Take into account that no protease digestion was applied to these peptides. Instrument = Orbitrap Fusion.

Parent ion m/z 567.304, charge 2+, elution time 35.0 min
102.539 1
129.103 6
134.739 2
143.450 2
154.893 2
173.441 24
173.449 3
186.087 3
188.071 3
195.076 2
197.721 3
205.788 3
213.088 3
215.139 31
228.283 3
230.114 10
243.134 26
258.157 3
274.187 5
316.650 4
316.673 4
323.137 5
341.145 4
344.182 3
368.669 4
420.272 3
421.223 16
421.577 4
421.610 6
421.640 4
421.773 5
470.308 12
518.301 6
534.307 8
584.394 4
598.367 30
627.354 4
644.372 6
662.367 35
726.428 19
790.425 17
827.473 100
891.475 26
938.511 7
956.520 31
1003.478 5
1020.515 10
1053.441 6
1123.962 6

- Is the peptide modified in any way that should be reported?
  Yes; oxidation on M7.

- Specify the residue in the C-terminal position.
  The residue is valine (V).

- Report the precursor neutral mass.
  In daltons, 1132.593, from (m/z − 1.00728) × 2.

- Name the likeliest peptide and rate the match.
  * IETQQLM(+15.99)RV - 0.99

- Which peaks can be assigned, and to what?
  a2 at 215.139 | b2 at 243.134 | y2 at 274.187 | b3 at 344.182 | y3 at 421.223 | y4-CH4SO at 470.308 | y4 at 534.307 | y5-CH4SO at 598.367 | y5 at 662.367 | y6-CH4SO at 726.428 | y6 at 790.425 | y7-CH4SO at 827.473 | y7 at 891.475 | y8-CH4SO at 956.520 | y8 at 1020.515

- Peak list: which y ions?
  y2, y3, y4, y5, y6, y7 and y8.

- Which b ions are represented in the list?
  b2 and b3.

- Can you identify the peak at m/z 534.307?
  The peak at m/z 534.307 is assigned to y4, which represents the last 4 residues (LMRV), charge 1+.

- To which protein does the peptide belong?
  EH domain-containing protein 3 (EHD3, Q9NZN3), residues 224 to 232 (other genes whose proteins hold it: 1).